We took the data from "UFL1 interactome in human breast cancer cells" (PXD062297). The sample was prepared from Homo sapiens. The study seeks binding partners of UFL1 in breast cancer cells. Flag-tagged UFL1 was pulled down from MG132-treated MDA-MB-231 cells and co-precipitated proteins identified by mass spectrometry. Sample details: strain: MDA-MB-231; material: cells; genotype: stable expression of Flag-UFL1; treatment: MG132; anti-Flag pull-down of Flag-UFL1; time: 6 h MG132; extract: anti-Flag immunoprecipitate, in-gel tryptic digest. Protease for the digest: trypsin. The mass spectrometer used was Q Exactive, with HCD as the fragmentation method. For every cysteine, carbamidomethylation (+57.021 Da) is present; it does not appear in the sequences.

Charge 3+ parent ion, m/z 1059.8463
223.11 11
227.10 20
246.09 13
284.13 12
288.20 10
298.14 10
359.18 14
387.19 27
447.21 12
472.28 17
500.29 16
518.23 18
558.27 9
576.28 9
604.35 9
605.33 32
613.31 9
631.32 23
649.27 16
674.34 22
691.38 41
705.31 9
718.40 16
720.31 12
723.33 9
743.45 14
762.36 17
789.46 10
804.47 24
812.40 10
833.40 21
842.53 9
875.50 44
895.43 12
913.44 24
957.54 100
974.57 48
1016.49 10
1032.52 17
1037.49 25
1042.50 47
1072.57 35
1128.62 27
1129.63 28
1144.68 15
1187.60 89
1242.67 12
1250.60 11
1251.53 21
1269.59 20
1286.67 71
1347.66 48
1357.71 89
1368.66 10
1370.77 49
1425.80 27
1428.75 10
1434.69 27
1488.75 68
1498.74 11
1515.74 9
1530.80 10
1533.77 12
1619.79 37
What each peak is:
mz,ion
288.20,y_2+ +LR
604.35,y_5+ +TNT
691.38,y_6+ +S
804.47,y_7+ +I
875.50,y_8+ +A
974.57,y_9+ +V
1144.68,y_11+ +GI
1370.77,y_13+ +PE
1530.80,y_14+ +C
723.33,b_6+
957.54,y_9-NH3+
576.28,b_5-H2O+
705.31,b_6-H2O+
223.11,a_2+
284.13,int. PEG
Ranking: {"SYETLEFASGFASEQCPEGIVAISTNTLR": "strong"}
Molecular formula: C138H213N35O49S
Explained intensity: 26%
Organism: Homo sapiens
Precursor neutral mass: 3176.517 Da